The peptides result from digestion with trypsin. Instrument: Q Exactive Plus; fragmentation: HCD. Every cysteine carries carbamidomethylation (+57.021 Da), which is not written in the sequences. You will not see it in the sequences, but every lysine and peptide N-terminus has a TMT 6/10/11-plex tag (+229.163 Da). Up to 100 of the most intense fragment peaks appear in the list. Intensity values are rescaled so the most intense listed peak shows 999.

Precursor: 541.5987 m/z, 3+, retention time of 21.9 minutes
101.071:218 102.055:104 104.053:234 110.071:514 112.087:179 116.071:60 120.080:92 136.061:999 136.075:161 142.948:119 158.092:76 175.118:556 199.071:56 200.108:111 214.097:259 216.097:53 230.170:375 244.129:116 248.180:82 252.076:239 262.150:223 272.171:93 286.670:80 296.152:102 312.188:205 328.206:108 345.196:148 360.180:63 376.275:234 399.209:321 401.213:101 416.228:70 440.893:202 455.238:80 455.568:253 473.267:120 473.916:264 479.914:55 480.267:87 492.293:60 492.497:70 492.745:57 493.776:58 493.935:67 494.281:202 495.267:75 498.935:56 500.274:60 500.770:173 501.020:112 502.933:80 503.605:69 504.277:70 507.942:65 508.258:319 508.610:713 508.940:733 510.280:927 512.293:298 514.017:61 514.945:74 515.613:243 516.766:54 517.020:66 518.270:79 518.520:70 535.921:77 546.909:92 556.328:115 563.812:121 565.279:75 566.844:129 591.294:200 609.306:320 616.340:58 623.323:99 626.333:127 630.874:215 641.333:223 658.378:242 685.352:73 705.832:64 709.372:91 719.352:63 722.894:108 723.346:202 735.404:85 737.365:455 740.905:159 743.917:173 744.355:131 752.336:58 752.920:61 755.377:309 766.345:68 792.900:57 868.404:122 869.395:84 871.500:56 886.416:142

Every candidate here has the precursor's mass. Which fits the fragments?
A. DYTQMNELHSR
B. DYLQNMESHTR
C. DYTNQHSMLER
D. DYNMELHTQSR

A
Matched b and y ions per candidate: 13 for A, 3 for B, 5 for C and 4 for D.

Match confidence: firm
Marked peaks: Imm-Q (101.071) | Imm-E (102.055) | Imm-M (104.053) | Imm-H (110.071) | Imm-R-NH3 (112.087) | Imm-Y (136.075) | y1-NH3+ (158.092) | y1+ (175.118) | y3++ (200.108) | whole tag (230.170) | y2+ (262.150) | b1+ (345.196) | y3+ (399.209) | a2+ (480.267) | y4-H2O+ (494.281) | y4-NH3+ (495.267) | b2+ (508.258) | y4+ (512.293) | prec-NH3+++ (535.921) | b3-H2O+ (591.294) | b3+ (609.306) | y5-H2O+ (623.323) | y5+ (641.333) | a4+ (709.372) | b4-H2O+ (719.352) | b4+ (737.365) | y6+ (755.377) | b5+ (868.404) | y7-NH3+ (869.395) | y7+ (886.416)